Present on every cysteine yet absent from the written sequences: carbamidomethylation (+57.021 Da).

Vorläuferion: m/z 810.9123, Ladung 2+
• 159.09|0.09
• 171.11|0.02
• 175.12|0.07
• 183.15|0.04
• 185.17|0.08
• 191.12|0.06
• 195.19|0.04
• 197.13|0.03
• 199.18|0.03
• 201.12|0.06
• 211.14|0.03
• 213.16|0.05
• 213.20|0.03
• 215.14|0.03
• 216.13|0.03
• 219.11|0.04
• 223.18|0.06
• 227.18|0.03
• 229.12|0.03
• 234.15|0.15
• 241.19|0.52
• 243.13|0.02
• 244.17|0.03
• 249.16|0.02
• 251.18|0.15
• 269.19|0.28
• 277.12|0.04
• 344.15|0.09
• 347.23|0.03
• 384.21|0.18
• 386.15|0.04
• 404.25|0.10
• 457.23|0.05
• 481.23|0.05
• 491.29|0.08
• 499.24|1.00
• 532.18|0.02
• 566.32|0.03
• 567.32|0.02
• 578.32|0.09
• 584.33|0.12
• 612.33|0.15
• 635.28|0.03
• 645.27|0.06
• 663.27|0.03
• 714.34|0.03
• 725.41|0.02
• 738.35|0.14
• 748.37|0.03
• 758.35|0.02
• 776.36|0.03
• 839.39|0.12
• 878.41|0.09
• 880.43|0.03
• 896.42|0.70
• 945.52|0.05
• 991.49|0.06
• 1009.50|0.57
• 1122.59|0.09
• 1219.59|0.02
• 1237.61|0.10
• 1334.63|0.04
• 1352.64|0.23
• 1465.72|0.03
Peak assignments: 171.11 int LG; 199.18 int IL-CO; 201.12 int IS; 216.13 y2-H2O; 227.18 int IL; 229.12 int LD; 234.15 y2; 241.19 a2; 251.18 b2-H2O; 269.19 b2; 344.15 int LDD; 347.23 y3; 384.21 b3; 404.25 y4; 457.23 int LDDI; 481.23 b4-H2O; 491.29 y5; 499.24 b4; 578.32 y6; 584.33 a5; 612.33 b5; 725.41 b6; 738.35 y7; 839.39 y8; 878.41 y9-H2O; 896.42 y9; 991.49 y10-H2O; 1009.50 y10; 1122.59 y11; 1219.59 y12-H2O; 1237.61 y12; 1334.63 y13-H2O; 1352.64 y13; 1465.72 y14
Call: [Acetyl]-ILDDILGTCSSGISK
Confidence: very likely
Modified residues: acetylation on the N-terminus; Error: +1.5 ppm; Matched intensity: 82%; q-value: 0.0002; Residues whose order the peaks leave open: S14-K15

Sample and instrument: The analysed material came from Bombyx mori. Experimental condition: material: whole animal; time: pupa, day 3 post-pupation; stage: pupa. Proteolysis was carried out with trypsin. Mass spectrometer Orbitrap Exploris 480, fragmentation HCD.